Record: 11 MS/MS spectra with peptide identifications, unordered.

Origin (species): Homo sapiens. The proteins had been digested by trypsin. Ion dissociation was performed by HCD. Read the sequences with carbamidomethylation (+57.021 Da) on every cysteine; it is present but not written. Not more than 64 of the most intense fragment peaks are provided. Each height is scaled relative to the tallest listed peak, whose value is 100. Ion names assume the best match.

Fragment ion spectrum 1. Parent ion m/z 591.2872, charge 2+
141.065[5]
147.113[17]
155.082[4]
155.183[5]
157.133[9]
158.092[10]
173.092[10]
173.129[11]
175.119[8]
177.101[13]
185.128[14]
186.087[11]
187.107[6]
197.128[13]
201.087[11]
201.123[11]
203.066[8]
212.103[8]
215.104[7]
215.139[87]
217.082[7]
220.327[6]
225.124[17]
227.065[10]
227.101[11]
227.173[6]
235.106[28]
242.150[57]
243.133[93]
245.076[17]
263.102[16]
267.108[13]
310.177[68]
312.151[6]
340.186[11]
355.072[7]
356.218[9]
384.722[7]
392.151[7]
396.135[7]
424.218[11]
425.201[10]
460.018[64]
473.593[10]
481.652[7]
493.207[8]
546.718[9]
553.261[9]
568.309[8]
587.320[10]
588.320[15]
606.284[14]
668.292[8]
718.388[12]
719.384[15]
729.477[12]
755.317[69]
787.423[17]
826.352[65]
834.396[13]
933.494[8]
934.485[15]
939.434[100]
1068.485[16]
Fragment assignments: 939.43 = y8, 243.13 = b2, 215.14 = a2, 755.32 = y6, 310.18 = y2, 826.35 = y7, 147.11 = y1, 225.12 = b2-H2O, 245.08 = DE internal, 1068.49 = y9, 185.13 = IA internal, 424.22 = y3, 227.07 = DE-H2O internal, 157.13 = IA-CO internal, 553.26 = y4, 356.22 = b3, 668.29 = y5, 203.07 = SD internal, 217.08 = DE-CO internal
Leading candidate: LQ(+0.98)IASDENYK
Reliability: 99%

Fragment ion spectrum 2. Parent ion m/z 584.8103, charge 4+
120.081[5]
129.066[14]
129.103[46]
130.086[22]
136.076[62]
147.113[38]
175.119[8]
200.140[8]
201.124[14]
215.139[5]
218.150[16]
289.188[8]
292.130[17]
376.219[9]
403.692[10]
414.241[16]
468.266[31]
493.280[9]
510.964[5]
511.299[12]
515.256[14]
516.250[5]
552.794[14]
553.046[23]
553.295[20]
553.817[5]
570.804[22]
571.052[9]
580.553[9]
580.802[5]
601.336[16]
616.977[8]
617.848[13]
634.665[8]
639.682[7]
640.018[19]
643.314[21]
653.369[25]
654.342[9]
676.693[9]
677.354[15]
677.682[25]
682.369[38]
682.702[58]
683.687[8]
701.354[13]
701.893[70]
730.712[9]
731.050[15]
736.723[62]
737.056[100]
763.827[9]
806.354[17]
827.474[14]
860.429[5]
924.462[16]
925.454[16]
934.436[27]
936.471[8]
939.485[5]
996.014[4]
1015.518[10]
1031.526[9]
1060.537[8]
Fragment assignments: 737.06 = y19+++ iso1, 701.89 = y13++, 136.08 = Imm-Y, 736.72 = y19+++, 682.70 = y18+++ iso1, 129.10 = y1-H2O, 682.37 = y18+++, 147.11 = y1, 468.27 = y13+++, 934.44 = b8, 653.37 = y12++, 553.05 = y19++++ iso1, 130.09 = y1-NH3, 553.30 = y19++++ iso2, 292.13 = b3, 924.46 = b16++, 601.34 = y16+++, 218.15 = y2, 731.05 = b20+++ iso1, 201.12 = y2-NH3, 552.79 = y19++++, 129.07 = b2, 515.26 = DRDK internal, 617.85 = y11++, 1015.52 = b18-H2O++, 654.34 = b17+++, 580.55 = p-NH3++++, 376.22 = y4, 730.71 = b20+++, 289.19 = y3, 200.14 = y2-H2O, 639.68 = y17+++, 516.25 = b9++, 510.96 = y14+++, 553.82 = y10++, 580.80 = p-NH3++++ iso1, 120.08 = Imm-F
Leading candidate: GAYQDRDKPAQIRFSNISAAK
Reliability: 99%

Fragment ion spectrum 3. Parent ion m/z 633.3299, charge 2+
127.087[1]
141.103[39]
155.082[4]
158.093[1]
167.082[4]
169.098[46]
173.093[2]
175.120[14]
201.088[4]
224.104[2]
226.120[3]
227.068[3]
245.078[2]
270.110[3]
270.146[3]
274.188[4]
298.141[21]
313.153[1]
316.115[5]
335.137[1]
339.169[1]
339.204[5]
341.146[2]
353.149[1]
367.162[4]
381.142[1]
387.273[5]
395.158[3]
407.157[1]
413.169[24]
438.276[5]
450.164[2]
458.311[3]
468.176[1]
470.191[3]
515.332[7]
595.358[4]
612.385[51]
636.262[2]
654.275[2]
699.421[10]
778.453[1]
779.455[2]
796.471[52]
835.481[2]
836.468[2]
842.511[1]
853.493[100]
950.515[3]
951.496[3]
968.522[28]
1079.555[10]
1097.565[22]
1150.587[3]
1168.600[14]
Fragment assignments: 853.49 = y9, 796.47 = y8, 612.39 = y6, 169.10 = b2, 141.10 = a2, 968.52 = y10, 413.17 = b4, 1097.57 = y11, 298.14 = b3, 1168.60 = y12, 175.12 = y1, 1079.56 = y11-H2O, 699.42 = y7, 515.33 = y5, 339.20 = PGAL internal, 387.27 = y3, 316.12 = AED internal, 438.28 = PGALV internal, 274.19 = y2, 595.36 = y6-NH3, 201.09 = AE internal, 155.08 = GP internal, 950.52 = y10-H2O, 458.31 = y4, 226.12 = PGA internal, 270.15 = a3, 951.50 = y10-NH3, 270.11 = DGP internal, 1150.59 = y12-H2O, 395.16 = b4-H2O, 227.07 = ED-H2O internal, 470.19 = b5, 835.48 = y9-H2O, 836.47 = y9-NH3, 173.09 = AE-CO internal, 245.08 = ED internal, 654.28 = b7, 636.26 = b7-H2O, 313.15 = SPGA internal, 339.17 = GPSP internal, 127.09 = GP-CO internal, 158.09 = y1-NH3
Leading candidate: PAEDGPSPGALVR
Reliability: 99%

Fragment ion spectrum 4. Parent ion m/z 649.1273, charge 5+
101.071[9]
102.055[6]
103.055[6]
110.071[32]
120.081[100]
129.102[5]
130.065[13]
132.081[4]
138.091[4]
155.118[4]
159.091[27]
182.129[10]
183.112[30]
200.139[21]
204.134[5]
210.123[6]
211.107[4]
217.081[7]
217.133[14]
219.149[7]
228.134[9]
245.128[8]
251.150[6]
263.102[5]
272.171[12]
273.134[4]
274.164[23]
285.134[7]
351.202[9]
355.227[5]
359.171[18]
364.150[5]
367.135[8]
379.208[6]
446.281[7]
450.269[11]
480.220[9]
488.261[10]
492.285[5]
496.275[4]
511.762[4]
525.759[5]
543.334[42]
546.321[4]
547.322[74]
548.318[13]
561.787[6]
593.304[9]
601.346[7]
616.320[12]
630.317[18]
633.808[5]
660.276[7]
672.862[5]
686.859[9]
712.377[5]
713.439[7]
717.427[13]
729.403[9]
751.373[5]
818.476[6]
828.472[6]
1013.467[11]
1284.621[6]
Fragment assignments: 120.08 = Imm-F, 110.07 = Imm-H, 159.09 = Imm-W, 200.14 = a2, 359.17 = PFN internal, 630.32 = b11-H2O++, 488.26 = y4, 351.20 = y3, 228.13 = b2, 729.40 = y6, 686.86 = b12-H2O++, 101.07 = a1, 660.28 = PFNWD internal, 601.35 = y5, 210.12 = b2-H2O, 828.47 = y7, 102.06 = Imm-E, 379.21 = IHQ internal, 561.79 = b10-H2O++, 129.10 = y1-H2O, 204.13 = y2, 364.15 = SEF internal, 712.38 = y6-NH3, 211.11 = b2-NH3
Leading candidate: QVFGQTTIHQHIPFNWDSEFVQLHFGK at M+1
Reliability: 90%

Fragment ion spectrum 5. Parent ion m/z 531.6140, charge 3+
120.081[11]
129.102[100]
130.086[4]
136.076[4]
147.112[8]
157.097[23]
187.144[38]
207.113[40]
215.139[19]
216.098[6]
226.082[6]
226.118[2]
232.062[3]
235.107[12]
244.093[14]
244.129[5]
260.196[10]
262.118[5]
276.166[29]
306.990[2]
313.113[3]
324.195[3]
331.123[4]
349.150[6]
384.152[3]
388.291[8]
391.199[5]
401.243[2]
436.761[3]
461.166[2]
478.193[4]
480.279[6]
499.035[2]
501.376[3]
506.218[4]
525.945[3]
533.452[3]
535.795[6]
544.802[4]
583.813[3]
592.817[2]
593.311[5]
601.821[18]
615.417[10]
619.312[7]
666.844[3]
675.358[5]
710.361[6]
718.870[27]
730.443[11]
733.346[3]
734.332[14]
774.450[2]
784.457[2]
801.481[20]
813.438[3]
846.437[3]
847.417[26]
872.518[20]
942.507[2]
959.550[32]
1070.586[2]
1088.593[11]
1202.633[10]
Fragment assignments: 129.10 = a2, 207.11 = SF-CO internal, 959.55 = y9, 718.87 = y13++, 157.10 = b2, 801.48 = y7, 872.52 = y8, 601.82 = y11++, 244.09 = NE internal, 235.11 = SF internal, 1088.59 = y10, 120.08 = Imm-F, 730.44 = y6, 1202.63 = y11, 615.42 = y5, 260.20 = y2, 147.11 = y1, 388.29 = y3, 535.80 = y10-H2O++, 480.28 = y9++, 226.08 = NE-H2O internal, 349.15 = SFN internal, 710.36 = y13-NH3++, 216.10 = NE-CO internal, 262.12 = FN internal, 244.13 = b3, 675.36 = y12++, 391.20 = b4, 593.31 = y11-NH3++, 478.19 = SFNE internal, 331.12 = NES internal, 544.80 = y10++, 130.09 = y1-NH3, 501.38 = y4, 313.11 = NES-H2O internal, 436.76 = y8++, 666.84 = y12-NH3++, 1070.59 = y10-H2O, 226.12 = b3-H2O, 592.82 = y11-H2O++, 401.24 = y7++, 784.46 = y7-NH3
Leading candidate: GVSFNESAADNLKLK
Reliability: 99%

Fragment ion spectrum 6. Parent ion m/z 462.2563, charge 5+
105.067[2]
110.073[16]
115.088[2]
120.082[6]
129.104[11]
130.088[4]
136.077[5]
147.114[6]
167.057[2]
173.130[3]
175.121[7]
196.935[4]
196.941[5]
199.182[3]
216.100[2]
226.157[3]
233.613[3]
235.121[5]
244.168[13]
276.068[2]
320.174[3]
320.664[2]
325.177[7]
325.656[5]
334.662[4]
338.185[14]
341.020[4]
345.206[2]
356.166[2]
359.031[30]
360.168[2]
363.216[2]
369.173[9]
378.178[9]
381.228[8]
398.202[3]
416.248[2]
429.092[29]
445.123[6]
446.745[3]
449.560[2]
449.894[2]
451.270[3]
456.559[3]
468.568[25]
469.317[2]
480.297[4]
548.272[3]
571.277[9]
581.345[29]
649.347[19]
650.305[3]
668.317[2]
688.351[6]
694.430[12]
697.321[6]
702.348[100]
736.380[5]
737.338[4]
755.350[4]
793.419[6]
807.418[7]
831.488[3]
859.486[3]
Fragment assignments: 702.35 = b14++, 581.35 = y5, 468.57 = b14+++, 110.07 = Imm-H, 338.19 = TVH internal, 244.17 = y2, 694.43 = y6, 129.10 = y1-H2O, 378.18 = b7++, 369.17 = b7-H2O++, 381.23 = y3, 807.42 = b16++, 147.11 = y1, 235.12 = HP internal, 325.66 = b6-H2O++, 480.30 = y4, 755.35 = b7, 334.66 = b6++, 737.34 = b7-H2O, 130.09 = y1-NH3, 451.27 = ITVH internal, 320.17 = TVH-H2O internal, 226.16 = y2-H2O, 398.20 = b11+++, 650.31 = b6-H2O, 233.61 = b4++, 548.27 = b10++, 363.22 = y3-H2O, 668.32 = b6, 449.89 = b13+++ iso1, 449.56 = b13+++
Leading candidate: HRGDTTSPSRPPGGPIITVHPK
Reliability: 99%

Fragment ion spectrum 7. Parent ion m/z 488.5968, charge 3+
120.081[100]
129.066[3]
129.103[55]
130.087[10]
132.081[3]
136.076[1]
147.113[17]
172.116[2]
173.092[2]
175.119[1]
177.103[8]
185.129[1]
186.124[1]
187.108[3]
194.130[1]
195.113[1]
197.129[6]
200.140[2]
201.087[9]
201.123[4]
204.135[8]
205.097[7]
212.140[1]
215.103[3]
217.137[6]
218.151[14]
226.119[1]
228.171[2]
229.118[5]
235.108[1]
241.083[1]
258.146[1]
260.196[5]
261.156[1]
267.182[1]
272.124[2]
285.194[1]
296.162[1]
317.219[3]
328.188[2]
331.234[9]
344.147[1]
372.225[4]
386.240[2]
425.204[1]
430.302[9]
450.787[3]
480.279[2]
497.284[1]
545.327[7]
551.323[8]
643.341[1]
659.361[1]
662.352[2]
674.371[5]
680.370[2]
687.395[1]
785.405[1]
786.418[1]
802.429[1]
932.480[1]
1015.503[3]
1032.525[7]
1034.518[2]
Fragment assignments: 120.08 = Imm-F, 129.10 = y1-H2O, 147.11 = y1, 218.15 = y2, 130.09 = y1-NH3, 331.23 = y3, 430.30 = y4, 177.10 = a2, 205.10 = b2, 1032.53 = y9, 545.33 = y5, 674.37 = y6, 201.12 = y2-NH3, 187.11 = DV-CO internal, 1015.50 = y9-NH3, 215.10 = DV internal, 386.24 = GVKT internal, 228.17 = VK internal, 200.14 = y2-H2O, 328.19 = DVL internal, 662.35 = b6, 802.43 = y7, 285.19 = GVK internal, 785.41 = y7-NH3, 185.13 = LA internal, 344.15 = EDV internal
Leading candidate: FGVKTEQEDVLAK
Reliability: 99%

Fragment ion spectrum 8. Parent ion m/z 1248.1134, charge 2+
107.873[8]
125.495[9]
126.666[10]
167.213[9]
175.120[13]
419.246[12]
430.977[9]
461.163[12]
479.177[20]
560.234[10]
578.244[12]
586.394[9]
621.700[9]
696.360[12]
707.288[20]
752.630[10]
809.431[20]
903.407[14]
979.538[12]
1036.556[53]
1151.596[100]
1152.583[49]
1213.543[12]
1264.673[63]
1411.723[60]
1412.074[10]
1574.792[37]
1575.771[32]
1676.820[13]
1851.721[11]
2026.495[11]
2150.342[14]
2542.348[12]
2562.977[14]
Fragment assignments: 1151.60 = y10, 1264.67 = y11, 1411.72 = y12, 1036.56 = y9, 1574.79 = y13, 479.18 = b4, 707.29 = b6, 809.43 = y6, 903.41 = b8-H2O, 175.12 = y1, 419.25 = y3, 979.54 = y8, 461.16 = b4-H2O, 578.24 = b5, 1213.54 = b10-H2O, 696.36 = y5, 560.23 = b5-H2O
Leading candidate: FDTDVELTYFLN(+0.98)GGILNYMIR
Reliability: 99%

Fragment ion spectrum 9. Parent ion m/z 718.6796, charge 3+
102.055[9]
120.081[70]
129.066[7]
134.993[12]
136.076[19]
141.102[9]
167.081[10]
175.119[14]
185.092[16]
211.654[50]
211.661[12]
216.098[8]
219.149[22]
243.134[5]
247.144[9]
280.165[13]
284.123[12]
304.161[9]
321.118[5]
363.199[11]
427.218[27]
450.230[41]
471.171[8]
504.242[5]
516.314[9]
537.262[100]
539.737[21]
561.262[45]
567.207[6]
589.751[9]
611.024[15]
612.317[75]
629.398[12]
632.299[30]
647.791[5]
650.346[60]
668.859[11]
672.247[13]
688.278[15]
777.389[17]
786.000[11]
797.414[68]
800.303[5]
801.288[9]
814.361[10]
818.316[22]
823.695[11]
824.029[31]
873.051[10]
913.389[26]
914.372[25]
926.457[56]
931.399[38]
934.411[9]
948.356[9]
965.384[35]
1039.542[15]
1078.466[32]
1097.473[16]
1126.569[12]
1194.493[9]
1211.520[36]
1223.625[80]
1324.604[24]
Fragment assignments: 537.26 = y5, 1223.63 = y11, 612.32 = y11++, 120.08 = Imm-F, 797.41 = y7, 650.35 = y6, 926.46 = y8, 450.23 = y4, 931.40 = b8, 427.22 = PSLE internal, 913.39 = b8-H2O, 914.37 = b8-NH3, 818.32 = b7, 185.09 = PS internal, 1097.47 = b10-H2O, 1039.54 = y9, 175.12 = y1, 672.25 = b6-H2O, 1126.57 = y10, 668.86 = y12++, 363.20 = y3, 167.08 = PS-H2O internal, 102.06 = a1, 801.29 = b7-NH3, 471.17 = b4-H2O, 216.10 = TN internal, 800.30 = b7-H2O, 243.13 = LE internal
Leading candidate: EEETNSQLPSLEFLSSTSR
Reliability: 99%

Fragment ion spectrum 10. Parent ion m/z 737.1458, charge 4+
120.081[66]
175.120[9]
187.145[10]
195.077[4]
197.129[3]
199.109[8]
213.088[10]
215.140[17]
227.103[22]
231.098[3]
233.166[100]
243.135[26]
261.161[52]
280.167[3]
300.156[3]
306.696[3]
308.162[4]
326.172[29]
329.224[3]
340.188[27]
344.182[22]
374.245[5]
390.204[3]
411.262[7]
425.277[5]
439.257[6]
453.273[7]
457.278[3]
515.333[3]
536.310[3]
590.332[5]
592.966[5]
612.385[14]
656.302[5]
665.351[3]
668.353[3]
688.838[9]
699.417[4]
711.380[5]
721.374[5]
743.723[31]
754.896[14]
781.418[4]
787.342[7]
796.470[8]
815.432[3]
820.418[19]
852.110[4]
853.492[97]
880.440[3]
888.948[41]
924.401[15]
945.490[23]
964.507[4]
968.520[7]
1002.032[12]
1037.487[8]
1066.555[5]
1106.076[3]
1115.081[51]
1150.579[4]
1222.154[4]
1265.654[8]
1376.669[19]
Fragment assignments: 233.17 = a2, 853.49 = y9, 120.08 = Imm-F, 261.16 = b2, 1115.08 = y21++, 888.95 = y17++, 743.72 = y21+++, 326.17 = LET-H2O internal, 340.19 = LPE internal, 243.14 = LE internal, 945.49 = y18++, 227.10 = PE internal, 344.18 = LET internal, 820.42 = y16++, 215.14 = TL internal, 612.39 = y6, 754.90 = y15++, 1002.03 = y19++, 213.09 = ET-H2O internal, 187.15 = TL-CO internal, 175.12 = y1, 1265.65 = y13, 199.11 = PE-CO internal, 796.47 = y8, 453.27 = LPEL internal, 968.52 = y10, 590.33 = PELLH internal, 374.25 = b3, 592.97 = y17+++, 1066.56 = y20++, 721.37 = PELLHM internal, 711.38 = y14++, 1150.58 = y12-H2O, 781.42 = y22+++, 699.42 = y7, 1222.15 = y23++, 306.70 = y6++, 668.35 = y19+++, 390.20 = FLE internal, 515.33 = y5, 880.44 = y17-NH3++, 1106.08 = y21-H2O++, 231.10 = ET internal, 197.13 = TL-H2O internal
Leading candidate: LFLETLPELLHMSRPAEDGPSPGALVR
Reliability: 99%

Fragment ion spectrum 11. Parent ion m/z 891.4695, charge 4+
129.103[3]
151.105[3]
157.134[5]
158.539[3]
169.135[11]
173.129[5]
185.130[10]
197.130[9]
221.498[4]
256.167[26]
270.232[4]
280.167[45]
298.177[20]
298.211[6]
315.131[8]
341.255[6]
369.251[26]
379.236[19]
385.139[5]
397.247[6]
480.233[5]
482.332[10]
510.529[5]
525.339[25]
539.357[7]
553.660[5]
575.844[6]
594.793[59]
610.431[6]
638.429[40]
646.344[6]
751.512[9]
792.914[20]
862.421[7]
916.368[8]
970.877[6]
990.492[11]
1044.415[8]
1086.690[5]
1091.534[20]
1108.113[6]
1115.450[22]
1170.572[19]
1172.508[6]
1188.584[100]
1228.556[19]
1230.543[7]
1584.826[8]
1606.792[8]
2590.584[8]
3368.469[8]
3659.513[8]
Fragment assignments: 1188.58 = y11, 594.79 = y11++, 280.17 = PVT-H2O internal, 638.43 = b7, 256.17 = b3, 369.25 = b4, 1091.53 = y10, 792.91 = y15++, 298.18 = PVT internal, 1170.57 = y11-H2O, 169.14 = PV-CO internal, 990.49 = y9, 185.13 = b2, 482.33 = b5, 751.51 = b8, 197.13 = PV internal, 315.13 = DQA internal, 1584.83 = y15, 539.36 = b6, 862.42 = y7, 646.34 = y5, 610.43 = a7, 397.25 = PVTV internal, 341.26 = a4, 385.14 = PDGD internal, 157.13 = a2, 129.10 = y1-H2O
Leading candidate: ALALLGVLPDGDSSLEDQALPVTVPTGASEEQLEK
Reliability: 90%